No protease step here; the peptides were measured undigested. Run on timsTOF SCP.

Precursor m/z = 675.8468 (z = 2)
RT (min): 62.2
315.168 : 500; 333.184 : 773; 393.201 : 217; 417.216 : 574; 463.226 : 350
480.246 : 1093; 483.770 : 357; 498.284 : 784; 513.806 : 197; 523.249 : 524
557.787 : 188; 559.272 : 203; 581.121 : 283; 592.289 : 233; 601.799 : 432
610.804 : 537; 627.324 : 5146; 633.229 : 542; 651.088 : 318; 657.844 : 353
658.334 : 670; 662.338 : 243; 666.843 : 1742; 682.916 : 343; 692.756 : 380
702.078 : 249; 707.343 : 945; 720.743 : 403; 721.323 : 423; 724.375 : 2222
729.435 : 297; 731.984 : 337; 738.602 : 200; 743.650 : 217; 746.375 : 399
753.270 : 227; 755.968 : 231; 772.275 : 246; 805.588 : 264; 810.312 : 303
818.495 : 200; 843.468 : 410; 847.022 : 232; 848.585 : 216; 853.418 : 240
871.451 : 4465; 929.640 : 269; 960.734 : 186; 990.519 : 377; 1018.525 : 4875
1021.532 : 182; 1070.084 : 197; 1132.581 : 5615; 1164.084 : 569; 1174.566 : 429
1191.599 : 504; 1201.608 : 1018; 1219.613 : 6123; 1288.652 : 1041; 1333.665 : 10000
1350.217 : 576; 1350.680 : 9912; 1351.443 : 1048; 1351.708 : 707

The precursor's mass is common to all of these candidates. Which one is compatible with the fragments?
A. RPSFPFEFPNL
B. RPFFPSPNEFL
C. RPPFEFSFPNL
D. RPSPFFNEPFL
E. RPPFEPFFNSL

RPPFEPFFNSL, labeled E. b and y ions matched to peaks: 1 for A, 1 for B, 5 for C, 1 for D and 10 for E.

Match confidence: firm, 99%
Assignments: y3 (333.184) | y4 (480.246) | y7 (853.418) | b4 (498.284) | b5 (627.324) | b6 (724.375) | b7 (871.451) | b8 (1018.525) | b9 (1132.581) | b10 (1219.613) | y3-H2O (315.168) | y4-NH3 (463.226) | b6-NH3 (707.343) | b9-H2O++ (557.787) | b10-H2O (1201.608) | b10-NH3++ (601.799) | a7 (843.468) | a8 (990.519) | a10 (1191.599) | parent-H2O++ (666.843) | parent (1350.680)